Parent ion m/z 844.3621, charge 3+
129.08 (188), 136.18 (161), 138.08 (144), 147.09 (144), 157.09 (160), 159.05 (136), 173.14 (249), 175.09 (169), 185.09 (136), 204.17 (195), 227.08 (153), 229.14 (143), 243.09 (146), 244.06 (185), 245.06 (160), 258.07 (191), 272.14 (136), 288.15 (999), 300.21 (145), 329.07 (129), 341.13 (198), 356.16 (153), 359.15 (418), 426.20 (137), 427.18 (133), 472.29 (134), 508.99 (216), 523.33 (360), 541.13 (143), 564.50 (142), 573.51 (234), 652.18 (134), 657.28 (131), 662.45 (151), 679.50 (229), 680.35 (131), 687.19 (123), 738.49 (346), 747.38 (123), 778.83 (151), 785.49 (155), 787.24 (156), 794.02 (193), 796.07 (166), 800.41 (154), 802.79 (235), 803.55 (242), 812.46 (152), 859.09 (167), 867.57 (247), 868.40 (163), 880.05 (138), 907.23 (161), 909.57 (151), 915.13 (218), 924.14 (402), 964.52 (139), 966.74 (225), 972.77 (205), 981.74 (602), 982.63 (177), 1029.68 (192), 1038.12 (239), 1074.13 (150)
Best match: DGDALDLEESSSS(ph)EHAERPPGPR (0.30) / DGDALDLEES(ph)SSSEHAERPPGPR (0.25) / DGDALDLEESS(ph)SSEHAERPPGPR (0.20) / DGDALDLEESSS(ph)SEHAERPPGPR (0.20)
Same sequence; the site is what is uncertain.
Interpreted peaks (top candidate): y1 at 175.09, y2 at 272.14, y4 at 426.20, y5 at 523.33, y6 at 679.50, y9 2+ at 508.99, y10 2+ at 573.51, b2 at 173.14, b3 at 288.15, b4 at 359.15, b5 at 472.29, y6-NH3 at 662.45, y14-H3PO4 2+ at 738.49, y16-H3PO4 2+ at 867.57, y17-H3PO4 2+ at 924.14, y18-H3PO4 2+ at 981.74, y19-H3PO4 2+ at 1038.12, b4-H2O at 341.13, y6 13C at 680.35

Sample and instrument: Source species: Mus musculus. Data were collected on Orbitrap Fusion Lumos. Fragment tolerance: 0.5 m/z.